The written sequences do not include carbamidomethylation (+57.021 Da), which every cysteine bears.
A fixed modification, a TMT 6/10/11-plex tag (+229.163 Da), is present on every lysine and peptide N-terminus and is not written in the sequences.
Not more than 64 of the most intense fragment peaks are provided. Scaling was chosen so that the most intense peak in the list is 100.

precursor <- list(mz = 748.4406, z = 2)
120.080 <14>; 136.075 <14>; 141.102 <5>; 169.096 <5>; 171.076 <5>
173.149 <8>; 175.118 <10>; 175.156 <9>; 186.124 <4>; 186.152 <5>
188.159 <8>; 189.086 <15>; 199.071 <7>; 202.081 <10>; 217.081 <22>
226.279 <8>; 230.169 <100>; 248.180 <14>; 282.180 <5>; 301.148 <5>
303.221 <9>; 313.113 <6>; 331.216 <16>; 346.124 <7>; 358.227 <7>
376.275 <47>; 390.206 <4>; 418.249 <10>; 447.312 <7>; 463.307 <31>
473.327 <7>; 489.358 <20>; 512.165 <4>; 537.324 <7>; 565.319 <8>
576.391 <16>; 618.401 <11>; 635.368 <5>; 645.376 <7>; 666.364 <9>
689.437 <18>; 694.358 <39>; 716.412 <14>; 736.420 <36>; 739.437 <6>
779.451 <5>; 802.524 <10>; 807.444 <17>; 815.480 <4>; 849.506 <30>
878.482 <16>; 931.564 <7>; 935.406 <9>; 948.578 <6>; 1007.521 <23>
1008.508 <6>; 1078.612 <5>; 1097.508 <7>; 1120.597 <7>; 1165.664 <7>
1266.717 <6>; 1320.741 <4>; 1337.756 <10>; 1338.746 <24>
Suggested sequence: TSFEIAELK
Confidence in the match: very strong
Formula: C63[13C]8H116N12[15N]2O20
Explained intensity: 49%
Residues the ladder does not order: none
Peak labels: y1 (376.275) | y2 (489.358) | y3 (618.401) | y4 (689.437) | y5 (802.524) | y6 (931.564) | y8 (1165.664) | b1 (331.216) | b2 (418.249) | b3 (565.319) | b4 (694.358) | b5 (807.444) | b6 (878.482) | b7 (1007.521) | b8 (1120.597) | a1 (303.221) | a3 (537.324) | a4 (666.364) | a5 (779.451) | parent-H2O²⁺ (739.437) | immonium F (120.080) | whole tag (230.169)

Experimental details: The sample derives from Homo sapiens. The proteins were cleaved with trypsin. The mass spectrometer used was Orbitrap Fusion, with HCD as the fragmentation method.